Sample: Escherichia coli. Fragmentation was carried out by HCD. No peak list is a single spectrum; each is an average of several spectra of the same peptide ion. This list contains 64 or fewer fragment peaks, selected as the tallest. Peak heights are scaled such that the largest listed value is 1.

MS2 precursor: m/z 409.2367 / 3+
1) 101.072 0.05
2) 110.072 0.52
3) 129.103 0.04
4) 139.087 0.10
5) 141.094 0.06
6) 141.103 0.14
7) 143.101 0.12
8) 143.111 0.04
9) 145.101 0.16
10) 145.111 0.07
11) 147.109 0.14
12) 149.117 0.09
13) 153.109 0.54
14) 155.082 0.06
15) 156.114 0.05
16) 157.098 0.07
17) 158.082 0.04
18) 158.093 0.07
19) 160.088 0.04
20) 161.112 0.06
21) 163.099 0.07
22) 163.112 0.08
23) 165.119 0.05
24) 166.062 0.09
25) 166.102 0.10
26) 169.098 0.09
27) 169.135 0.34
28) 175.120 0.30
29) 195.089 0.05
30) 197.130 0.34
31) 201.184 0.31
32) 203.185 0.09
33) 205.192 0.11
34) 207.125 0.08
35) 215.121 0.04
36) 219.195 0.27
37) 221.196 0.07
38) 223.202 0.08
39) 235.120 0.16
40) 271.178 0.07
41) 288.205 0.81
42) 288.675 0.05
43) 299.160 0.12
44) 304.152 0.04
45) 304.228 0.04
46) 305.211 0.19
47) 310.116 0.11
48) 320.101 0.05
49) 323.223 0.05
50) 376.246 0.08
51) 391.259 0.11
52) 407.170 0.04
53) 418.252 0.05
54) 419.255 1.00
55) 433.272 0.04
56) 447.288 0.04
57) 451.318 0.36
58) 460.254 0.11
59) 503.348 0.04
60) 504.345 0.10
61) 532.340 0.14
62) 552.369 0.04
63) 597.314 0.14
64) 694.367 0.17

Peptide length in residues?
8 amino acid residues.

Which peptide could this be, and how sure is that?
[iTRAQ8plex]-NIPHGDIR (very strong)

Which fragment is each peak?
419.26: b1
288.21: y2
110.07: imm(H)
175.12: y1
305.21: tag ion
694.37: y6
235.12: internal-PH
532.34: b2
597.31: y5
299.16: y5++
391.26: a1
460.25: y4
310.12: internal-HGD
504.35: a2
207.13: internal-PH-CO
271.18: y2-NH3
158.09: y1-NH3
195.09: internal-HG
407.17: internal-PHGD

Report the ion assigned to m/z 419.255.
The m/z 419.255 peak is b1, meaning the first residue (N), charge 1+.

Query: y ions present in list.
y1, y2, y4, y5 and y6.

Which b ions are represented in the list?
b1 and b2.